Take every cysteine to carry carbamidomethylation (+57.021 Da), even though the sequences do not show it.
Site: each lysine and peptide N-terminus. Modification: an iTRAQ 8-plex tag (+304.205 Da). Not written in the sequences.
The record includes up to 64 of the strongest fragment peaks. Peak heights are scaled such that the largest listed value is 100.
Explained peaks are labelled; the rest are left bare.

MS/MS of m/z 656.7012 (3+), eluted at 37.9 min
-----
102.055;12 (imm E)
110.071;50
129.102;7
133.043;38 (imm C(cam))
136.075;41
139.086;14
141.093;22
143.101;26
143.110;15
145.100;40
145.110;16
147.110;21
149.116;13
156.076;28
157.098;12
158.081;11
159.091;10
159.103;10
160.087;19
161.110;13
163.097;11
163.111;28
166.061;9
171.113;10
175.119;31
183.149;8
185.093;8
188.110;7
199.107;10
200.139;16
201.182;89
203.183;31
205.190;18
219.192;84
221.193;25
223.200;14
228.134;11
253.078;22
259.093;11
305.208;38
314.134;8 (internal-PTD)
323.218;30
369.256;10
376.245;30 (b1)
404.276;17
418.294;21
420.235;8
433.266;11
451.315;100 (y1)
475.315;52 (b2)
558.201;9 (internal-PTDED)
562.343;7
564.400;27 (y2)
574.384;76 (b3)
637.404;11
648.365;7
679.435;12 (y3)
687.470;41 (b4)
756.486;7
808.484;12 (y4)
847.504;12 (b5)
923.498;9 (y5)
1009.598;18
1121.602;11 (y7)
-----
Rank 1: AVVICPTDEDLK (99%)
Calculated monoisotopic mass: 1967.0859 Da
Mass error: -2.1 ppm
Share of listed intensity explained: 31%
Bonds covered: 10 of 11
From protein: Putative E1b-55kD-associated protein (C7M84_014819, A0A3R7SMF4)
Protein positions: 671-682
Observed mass: 1967.082 Da
Order taken from the database: P6-T7

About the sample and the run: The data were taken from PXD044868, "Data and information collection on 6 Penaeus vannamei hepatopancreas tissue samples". Organism: Penaeus vannamei. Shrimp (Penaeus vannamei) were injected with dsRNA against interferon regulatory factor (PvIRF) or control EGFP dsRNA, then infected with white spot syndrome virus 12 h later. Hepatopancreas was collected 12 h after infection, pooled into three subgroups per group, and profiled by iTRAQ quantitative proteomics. Recorded for this sample: material: hepatopancreas; treatment: white spot syndrome virus infection; time: 12 h post infection. Digestion: trypsin. MS instrument: Q Exactive HF.